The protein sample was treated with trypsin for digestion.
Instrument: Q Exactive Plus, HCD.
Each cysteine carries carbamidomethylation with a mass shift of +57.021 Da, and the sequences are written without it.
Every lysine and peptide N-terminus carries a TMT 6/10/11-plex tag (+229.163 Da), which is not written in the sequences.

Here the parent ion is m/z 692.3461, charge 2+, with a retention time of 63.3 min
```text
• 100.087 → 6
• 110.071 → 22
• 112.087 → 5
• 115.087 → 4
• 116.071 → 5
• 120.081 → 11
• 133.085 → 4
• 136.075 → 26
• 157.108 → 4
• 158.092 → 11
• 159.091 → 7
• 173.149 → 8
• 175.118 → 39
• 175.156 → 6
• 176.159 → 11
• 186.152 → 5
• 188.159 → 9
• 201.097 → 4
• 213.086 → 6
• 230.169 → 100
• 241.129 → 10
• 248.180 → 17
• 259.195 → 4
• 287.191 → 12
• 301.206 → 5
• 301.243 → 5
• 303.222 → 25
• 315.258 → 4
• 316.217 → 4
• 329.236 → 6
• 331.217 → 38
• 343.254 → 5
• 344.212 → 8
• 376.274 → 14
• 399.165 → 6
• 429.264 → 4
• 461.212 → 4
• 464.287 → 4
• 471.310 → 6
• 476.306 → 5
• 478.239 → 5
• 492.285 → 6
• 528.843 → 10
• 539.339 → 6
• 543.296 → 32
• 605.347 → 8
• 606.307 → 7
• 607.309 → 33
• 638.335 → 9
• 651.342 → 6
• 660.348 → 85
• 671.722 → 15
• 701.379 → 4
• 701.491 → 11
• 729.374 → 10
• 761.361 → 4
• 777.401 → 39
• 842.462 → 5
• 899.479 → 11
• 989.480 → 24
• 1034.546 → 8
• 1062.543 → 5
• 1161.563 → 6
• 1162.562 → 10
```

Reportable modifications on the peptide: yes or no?
Yes, it is modified: oxidation on M8.

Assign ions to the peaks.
{"imm. R-NH3": 112.087, "imm. Y": 136.075, "y1-H2O": 157.108, "y1-NH3": 158.092, "imm. W": 159.091, "y1": 175.118, "cleaved tag": 230.169, "a1": 303.222, "b1": 331.217, "internal PDW": 399.165, "y4-CH4SO": 478.239, "b3": 543.296, "prec-CH4SO(2+)": 660.348, "a4": 701.379, "b4": 729.374, "y6-CH4SO": 777.401, "b5": 842.462, "b6": 899.479, "y8-CH4SO": 989.480, "a7": 1034.546, "b7": 1062.543}

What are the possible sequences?
TPDWLGYM(ox)R, probability 0.99

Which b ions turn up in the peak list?
b1, b3, b4, b5, b6 and b7.

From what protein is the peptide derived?
Phosphofurin acidic cluster sorting protein 1 (Pacs1, Q8K212), residues 648 to 656 (shared; other genes: 1).